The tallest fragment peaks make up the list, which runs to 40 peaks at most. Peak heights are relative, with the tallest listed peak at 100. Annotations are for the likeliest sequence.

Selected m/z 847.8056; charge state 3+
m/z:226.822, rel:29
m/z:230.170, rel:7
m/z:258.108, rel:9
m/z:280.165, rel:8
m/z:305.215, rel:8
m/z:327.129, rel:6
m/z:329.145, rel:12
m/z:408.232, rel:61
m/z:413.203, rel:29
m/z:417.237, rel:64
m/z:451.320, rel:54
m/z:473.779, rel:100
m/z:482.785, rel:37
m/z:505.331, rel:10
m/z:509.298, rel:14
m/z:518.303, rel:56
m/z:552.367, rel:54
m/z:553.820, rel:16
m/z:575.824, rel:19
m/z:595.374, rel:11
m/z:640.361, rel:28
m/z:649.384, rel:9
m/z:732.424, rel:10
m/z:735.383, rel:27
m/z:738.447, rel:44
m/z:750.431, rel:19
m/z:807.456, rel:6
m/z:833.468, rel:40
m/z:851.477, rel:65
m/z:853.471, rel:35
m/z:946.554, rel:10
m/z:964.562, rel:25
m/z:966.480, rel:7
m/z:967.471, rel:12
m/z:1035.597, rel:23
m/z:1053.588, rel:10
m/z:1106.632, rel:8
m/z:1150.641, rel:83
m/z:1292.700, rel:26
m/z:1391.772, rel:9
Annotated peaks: 451.320 is y1 | 552.367 is y2 | 738.447 is y3 | 853.471 is y4 | 1053.588 is y6 | 1150.641 is y7 | 575.824 is y7²⁺ | 505.331 is b2 | 649.384 is b4 | 750.431 is b5 | 851.477 is b6 | 964.562 is b7 | 1035.597 is b8 | 1106.632 is b9 | 1292.700 is b11 | 1391.772 is b12 | 732.424 is b5-H2O | 833.468 is b6-H2O | 946.554 is b7-H2O | 258.108 is int. AAD | 329.145 is int. AAAD | 413.203 is int. PSLD | 305.215 is whole tag
Best match: [TMTpro]-VTSGTTLAAADVPSLDWTK[TMTpro] (99%)
Elemental formula: C101[13C]14H187N23[15N]4O36
Backbone bonds with an ion: 14 of 18
From protein: Cell wall surface anchor family protein (Bd1712, Q6MMC4)
Location: 568-586
Organism: Bdellovibrio bacteriovorus
Precursor neutral mass: 2540.395 Da
Stretches of unproven order: V1-T2, S3-G4, A10-D11, S14-L15

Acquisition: The sample derives from Bdellovibrio bacteriovorus HD100. Conditions of this sample: strain: HD100 and K-12 MG1655; material: cell pellet; genotype: wild type; medium: Ca/HEPES buffer. The peptides result from digestion with trypsin. The instrument was Orbitrap Fusion Lumos.